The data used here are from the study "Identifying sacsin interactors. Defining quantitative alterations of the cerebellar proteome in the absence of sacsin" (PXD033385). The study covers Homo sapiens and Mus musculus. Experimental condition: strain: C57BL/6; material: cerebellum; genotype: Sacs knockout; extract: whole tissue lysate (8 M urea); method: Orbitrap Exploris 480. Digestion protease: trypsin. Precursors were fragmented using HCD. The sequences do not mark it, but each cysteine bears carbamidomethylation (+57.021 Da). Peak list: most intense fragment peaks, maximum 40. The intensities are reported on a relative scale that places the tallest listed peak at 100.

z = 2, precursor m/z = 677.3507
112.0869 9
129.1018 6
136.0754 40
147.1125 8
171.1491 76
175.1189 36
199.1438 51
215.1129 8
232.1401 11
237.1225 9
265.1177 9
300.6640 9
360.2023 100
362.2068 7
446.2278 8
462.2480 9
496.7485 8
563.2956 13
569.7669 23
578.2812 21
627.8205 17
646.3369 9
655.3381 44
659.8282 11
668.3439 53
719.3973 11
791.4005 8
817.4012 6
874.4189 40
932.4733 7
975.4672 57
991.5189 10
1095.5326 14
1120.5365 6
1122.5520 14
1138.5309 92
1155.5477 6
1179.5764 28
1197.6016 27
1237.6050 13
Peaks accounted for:
  360.2023 y6(2+)
  1138.5309 y10-NH3
  171.1491 a2
  975.4672 y9-NH3
  668.3439 prec-H2O(2+)
  199.1438 b2
  136.0754 immonium Y
  874.4189 y8-NH3
  175.1189 y1
  1179.5764 b11
  569.7669 y10-NH3(2+)
  578.2812 y10(2+)
  627.8205 y11(2+)
  1122.5520 b10
  1237.6050 y11-NH3
  563.2956 y5
  232.1401 y2
  719.3973 y6
  991.5189 b9
  112.0869 immonium R-NH3
  237.1225 internal YT-CO
  462.2480 y4
  265.1177 internal YT
  791.4005 b7
  215.1129 y2-NH3
  446.2278 y8(2+)
  496.7485 y9(2+)
  362.2068 b3
  817.4012 y7-NH3
  1155.5477 y10
Leading candidate: VVYTGDRTVMGR (99%)
Mods: none
Calculated monoisotopic mass: 1352.6871 Da
Precursor mass error: -0.2 ppm
Matched intensity: 85%
Bond coverage: 10 of 11
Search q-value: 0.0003
Precursor neutral mass: 1352.687 Da
Residues the ladder does not order: G5-D6